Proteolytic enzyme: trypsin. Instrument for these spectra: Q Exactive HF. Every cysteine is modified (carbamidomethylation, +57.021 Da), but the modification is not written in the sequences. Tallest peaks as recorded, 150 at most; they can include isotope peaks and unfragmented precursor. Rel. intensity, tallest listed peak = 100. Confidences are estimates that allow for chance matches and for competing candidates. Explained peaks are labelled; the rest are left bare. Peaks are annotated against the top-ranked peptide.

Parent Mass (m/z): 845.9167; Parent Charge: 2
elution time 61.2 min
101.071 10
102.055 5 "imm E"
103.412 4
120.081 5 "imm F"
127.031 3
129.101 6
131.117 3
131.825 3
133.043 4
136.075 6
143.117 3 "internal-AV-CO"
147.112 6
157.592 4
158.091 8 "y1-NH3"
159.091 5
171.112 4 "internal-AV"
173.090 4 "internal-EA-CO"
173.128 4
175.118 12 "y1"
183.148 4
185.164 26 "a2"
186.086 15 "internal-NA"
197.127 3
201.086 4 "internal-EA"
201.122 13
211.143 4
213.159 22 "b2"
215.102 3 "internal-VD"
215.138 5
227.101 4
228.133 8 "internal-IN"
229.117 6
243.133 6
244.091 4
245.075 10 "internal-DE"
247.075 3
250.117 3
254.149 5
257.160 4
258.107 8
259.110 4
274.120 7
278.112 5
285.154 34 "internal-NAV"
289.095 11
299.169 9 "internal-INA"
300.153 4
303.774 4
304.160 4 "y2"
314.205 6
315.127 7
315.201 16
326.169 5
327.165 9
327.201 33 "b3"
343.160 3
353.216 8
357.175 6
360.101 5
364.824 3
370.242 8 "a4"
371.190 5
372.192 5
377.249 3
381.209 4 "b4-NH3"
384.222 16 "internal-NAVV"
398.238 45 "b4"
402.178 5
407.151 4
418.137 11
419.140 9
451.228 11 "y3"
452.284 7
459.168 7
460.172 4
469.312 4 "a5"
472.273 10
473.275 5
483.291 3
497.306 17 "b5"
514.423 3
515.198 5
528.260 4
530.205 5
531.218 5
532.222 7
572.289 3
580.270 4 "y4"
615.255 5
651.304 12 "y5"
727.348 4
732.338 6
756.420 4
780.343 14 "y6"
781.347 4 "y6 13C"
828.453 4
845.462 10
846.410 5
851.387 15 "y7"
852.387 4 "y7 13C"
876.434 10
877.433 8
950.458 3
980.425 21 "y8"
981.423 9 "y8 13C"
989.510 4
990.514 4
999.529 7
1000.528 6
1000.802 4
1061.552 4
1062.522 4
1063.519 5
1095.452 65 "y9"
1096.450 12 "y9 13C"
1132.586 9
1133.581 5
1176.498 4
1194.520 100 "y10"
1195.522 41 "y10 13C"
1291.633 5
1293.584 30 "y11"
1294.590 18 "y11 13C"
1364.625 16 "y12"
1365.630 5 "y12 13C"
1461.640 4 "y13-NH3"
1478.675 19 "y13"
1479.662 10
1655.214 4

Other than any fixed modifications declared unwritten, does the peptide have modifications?
The answer is no.

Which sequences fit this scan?
VINAVVDEAEAEFER, probability 99%

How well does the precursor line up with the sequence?
theoretical_mz=845.9178; error=-1.3 ppm.